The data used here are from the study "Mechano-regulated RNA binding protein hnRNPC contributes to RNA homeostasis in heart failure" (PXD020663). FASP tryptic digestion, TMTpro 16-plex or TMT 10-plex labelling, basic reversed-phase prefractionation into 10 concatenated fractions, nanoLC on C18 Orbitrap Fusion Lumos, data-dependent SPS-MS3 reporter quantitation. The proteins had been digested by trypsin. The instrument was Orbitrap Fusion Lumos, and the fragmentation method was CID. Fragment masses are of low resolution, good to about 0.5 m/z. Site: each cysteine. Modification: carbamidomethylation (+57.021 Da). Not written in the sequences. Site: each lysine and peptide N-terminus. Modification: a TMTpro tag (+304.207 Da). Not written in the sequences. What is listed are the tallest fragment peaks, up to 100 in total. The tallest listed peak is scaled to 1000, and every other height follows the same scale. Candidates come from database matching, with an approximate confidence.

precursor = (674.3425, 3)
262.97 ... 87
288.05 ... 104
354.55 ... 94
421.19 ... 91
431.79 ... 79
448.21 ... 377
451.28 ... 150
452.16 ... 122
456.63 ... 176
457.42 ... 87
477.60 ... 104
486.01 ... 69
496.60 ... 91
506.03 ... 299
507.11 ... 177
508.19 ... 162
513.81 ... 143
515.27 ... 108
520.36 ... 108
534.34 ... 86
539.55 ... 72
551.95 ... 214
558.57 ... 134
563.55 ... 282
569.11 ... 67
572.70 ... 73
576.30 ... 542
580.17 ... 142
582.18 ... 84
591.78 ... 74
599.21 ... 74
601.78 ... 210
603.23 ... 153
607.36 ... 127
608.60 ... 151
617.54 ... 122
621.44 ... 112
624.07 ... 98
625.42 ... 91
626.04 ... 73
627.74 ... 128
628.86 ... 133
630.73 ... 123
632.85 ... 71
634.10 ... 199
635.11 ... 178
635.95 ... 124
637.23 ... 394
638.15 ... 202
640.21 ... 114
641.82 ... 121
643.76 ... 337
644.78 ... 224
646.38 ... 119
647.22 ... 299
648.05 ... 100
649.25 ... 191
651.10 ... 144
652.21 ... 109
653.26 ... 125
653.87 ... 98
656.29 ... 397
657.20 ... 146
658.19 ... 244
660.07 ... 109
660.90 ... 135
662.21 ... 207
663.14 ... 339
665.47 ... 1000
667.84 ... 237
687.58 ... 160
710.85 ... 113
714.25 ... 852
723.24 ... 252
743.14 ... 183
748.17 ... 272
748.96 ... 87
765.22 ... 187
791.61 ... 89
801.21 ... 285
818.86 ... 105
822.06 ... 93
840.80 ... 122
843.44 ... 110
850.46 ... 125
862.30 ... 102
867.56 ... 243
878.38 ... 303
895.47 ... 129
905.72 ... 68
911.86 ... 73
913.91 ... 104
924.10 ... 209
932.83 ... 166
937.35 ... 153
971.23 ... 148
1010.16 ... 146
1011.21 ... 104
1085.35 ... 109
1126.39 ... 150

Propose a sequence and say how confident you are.
FSPEFVDFTAQCLR (99%)

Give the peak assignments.
288.05 [y2], 448.21 [y3], 576.30 [y4], 637.23 [b8 2+], 647.22 [y5], 648.05 [y5 M+1], 714.25 [b10-H2O 2+], 748.17 [y6], 765.22 [b4], 867.56 [b12 2+], 895.47 [y7], 924.10 [b13 2+], 1126.39 [b7]